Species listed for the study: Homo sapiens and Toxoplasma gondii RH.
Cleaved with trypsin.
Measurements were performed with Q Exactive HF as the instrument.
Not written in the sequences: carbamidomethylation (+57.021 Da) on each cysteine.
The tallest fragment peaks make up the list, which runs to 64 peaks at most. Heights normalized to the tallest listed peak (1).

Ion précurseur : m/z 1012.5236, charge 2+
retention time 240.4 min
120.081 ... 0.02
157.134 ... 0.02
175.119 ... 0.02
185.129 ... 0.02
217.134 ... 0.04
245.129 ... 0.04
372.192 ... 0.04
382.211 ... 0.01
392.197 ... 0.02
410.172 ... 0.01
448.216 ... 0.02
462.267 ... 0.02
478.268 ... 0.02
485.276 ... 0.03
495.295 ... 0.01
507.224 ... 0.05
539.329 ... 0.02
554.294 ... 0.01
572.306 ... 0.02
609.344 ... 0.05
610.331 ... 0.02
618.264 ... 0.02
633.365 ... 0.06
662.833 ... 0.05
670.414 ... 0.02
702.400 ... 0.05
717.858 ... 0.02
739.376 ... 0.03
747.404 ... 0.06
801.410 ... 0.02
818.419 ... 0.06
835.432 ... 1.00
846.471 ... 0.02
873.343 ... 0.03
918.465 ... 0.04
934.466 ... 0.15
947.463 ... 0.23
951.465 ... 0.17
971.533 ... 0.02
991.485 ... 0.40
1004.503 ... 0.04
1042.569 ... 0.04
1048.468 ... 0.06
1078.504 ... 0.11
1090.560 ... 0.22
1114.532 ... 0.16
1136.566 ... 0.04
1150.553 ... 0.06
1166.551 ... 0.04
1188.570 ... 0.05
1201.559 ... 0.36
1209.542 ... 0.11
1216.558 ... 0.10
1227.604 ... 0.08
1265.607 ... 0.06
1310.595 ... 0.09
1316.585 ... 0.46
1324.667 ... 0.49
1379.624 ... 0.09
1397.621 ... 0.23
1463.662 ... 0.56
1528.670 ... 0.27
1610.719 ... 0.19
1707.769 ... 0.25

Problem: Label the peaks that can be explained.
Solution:
175.12,y1 +R
448.22,y4 +ASD
991.49,y9
1227.60,y11 +HV
1324.67,y12 +P
662.83,y12++
372.19,b3 +(pyro)-QFL
485.28,b4 +L
572.31,b5 +S
934.47,b8 +QPH
1090.56,b10 +VG
717.86,y13-H2O++
818.42,y15-NH3++
554.29,b5-H2O
120.08,imm. F

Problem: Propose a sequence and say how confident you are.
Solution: (pyro)-QFLLSQPHVGPFLEASDR
Conf.: 0.99